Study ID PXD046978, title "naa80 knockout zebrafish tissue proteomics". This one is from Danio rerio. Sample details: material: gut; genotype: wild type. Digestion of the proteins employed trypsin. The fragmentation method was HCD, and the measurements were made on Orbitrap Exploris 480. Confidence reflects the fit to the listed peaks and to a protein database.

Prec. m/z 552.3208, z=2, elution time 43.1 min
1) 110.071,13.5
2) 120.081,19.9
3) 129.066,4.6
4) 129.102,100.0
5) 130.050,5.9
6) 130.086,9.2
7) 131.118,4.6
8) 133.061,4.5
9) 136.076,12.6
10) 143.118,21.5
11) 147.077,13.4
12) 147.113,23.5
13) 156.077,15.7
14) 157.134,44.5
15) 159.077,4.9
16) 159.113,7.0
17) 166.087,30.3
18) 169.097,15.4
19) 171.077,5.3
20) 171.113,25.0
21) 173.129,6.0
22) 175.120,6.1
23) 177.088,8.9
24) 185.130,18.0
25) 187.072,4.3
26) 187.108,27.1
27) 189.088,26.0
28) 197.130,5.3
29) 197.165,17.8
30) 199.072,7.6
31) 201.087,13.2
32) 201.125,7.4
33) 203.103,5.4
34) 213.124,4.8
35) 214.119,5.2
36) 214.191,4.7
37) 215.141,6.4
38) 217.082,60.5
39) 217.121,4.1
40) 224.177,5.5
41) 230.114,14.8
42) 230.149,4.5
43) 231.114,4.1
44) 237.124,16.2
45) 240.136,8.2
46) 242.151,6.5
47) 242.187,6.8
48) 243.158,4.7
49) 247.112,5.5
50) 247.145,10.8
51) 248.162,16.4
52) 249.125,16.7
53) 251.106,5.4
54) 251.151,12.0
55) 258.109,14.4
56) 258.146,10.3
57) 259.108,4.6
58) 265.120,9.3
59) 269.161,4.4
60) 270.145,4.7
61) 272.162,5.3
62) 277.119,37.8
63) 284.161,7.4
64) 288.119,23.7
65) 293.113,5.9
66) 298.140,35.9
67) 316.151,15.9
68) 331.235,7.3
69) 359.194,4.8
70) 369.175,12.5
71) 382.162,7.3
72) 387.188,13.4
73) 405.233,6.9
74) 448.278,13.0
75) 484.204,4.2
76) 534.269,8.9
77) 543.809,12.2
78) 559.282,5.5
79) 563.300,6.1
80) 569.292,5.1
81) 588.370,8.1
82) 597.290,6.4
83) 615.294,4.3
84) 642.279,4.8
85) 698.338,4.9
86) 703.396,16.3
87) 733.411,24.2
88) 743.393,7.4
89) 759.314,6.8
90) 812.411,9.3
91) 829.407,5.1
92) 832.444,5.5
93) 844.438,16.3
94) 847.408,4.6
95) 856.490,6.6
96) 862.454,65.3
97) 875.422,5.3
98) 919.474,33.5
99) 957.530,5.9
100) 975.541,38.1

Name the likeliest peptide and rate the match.
* KIEGLDSLTK: 99%

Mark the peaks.
* 129.102 = y1-H2O
* 130.086 = y1-NH3
* 147.113 = y1
* 214.191 = a2
* 224.177 = b2-H2O
* 230.149 = y2-H2O
* 242.187 = b2
* 248.162 = y2
* 298.140 = int LDS-H2O
* 316.151 = int LDS
* 448.278 = y4
* 543.809 = parent-NH3++
* 563.300 = y5
* 733.411 = y7
* 743.393 = b7
* 844.438 = y8-H2O
* 856.490 = b8
* 862.454 = y8
* 957.530 = b9
* 975.541 = y9